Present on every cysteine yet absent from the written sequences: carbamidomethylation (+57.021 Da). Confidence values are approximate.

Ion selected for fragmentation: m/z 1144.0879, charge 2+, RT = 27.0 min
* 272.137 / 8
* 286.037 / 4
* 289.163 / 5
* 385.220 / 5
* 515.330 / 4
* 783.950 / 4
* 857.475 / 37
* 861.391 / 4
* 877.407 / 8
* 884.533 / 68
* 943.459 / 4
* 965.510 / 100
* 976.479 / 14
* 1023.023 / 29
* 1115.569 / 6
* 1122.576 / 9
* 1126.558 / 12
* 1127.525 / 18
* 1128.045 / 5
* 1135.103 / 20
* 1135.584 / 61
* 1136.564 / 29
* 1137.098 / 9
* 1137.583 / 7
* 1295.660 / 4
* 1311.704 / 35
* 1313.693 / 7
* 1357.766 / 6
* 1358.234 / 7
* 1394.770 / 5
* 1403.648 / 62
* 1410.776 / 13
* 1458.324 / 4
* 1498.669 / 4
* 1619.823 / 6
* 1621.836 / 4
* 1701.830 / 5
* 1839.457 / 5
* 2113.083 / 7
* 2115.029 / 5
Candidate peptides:
  LEDSEFRVPQSDAQVALLNR, 0.99
Modified residues: none
Elemental formula: C98H159N29O34
Calculated mass: 2286.1604 Da
Share of listed intensity explained: 72%
Bond coverage: 12 of 19
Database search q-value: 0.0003
From protein: RNA polymerase sigma-70 factor, ECF subfamily (MXAN_6058, Q1CZI0)
Species: Myxococcus xanthus
Observed mass: 2286.161 Da
Order not shown by the fragments: L1-E2, S4-E5, P9-D12, A13-V15
Fragment ions: y2-NH3 at 272.137; y2 at 289.163; y3-NH3 at 385.220; y4 at 515.330; y14²⁺ at 783.950; y15²⁺ at 857.475; b7 at 877.407; y8 at 884.533; b17²⁺ at 943.459; y17²⁺ at 965.510; b8 at 976.479; y18²⁺ at 1023.023; prec-NH3²⁺ at 1135.584; y12 at 1311.704; b12 at 1403.648; y13 at 1410.776; b15 at 1701.830; b19 at 2113.083

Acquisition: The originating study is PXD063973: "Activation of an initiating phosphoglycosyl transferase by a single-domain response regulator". Species of origin: Myxococcus xanthus DK 1622. The sample: strain: DK1622 background; material: cells. Digestion enzyme: trypsin. Fragment spectra were generated by HCD and measured on Orbitrap Exploris 480.